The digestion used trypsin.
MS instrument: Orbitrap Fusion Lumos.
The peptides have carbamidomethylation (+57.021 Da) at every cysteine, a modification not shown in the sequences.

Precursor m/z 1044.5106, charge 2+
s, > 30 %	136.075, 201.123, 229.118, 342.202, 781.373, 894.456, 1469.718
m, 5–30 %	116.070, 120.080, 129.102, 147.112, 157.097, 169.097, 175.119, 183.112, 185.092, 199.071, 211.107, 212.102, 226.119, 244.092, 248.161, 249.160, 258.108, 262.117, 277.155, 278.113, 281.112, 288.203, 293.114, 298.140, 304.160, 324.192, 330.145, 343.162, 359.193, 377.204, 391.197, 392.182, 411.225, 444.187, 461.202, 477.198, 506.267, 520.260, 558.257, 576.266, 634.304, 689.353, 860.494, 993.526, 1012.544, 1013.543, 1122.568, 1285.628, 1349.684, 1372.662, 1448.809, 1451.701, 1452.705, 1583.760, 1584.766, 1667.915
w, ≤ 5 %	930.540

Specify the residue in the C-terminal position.
Residue: lysine (K).

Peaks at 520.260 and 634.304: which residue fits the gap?
Between the peaks lies a gap of 114.044, matching asparagine (N), for which the residue mass is 114.043.

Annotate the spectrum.
| m/z | ion |
|---|---|
| 147.112 | y1 |
| 248.161 | y2 |
| 377.204 | y3 |
| 520.260 | y4 |
| 634.304 | y5 |
| 781.373 | y6 |
| 894.456 | y7 |
| 993.526 | y8 |
| 1122.568 | y9 |
| 1285.628 | y10 |
| 1372.662 | y11 |
| 1469.718 | y12 |
| 1583.760 | y13 |
| 229.118 | b2 |
| 342.202 | b3 |
| 129.102 | y1-H2O |
| 359.193 | y3-H2O |
| 1451.701 | y12-H2O |
| 211.107 | b2-H2O |
| 324.192 | b3-H2O |
| 201.123 | a2 |
| 157.097 | int PS-CO |
| 185.092 | int PS |
| 212.102 | int NP |
| 249.160 | int LY-CO |
| 258.108 | int NE(me) |
| 262.117 | int FN |
| 277.155 | int LY |
| 278.113 | int YN |
| 293.114 | int YE |
| 391.197 | int LYN |
| 392.182 | int YEV |
| 477.198 | int PSYE |
| 576.266 | int PSYEV |
| 689.353 | int PSYEVL |
| 120.080 | immonium F |
| 136.075 | immonium Y |
| 1452.705 | y12-H2O isotope |
| 1584.766 | y13 isotope |

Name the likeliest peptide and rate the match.
EVLYNPSYEVLFNE(me)ETK
Match confidence: 0.90
Also possible: -

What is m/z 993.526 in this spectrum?
Peak at m/z 993.526, assigned y8: the last 8 residues (VLFNEETK), charge 1+.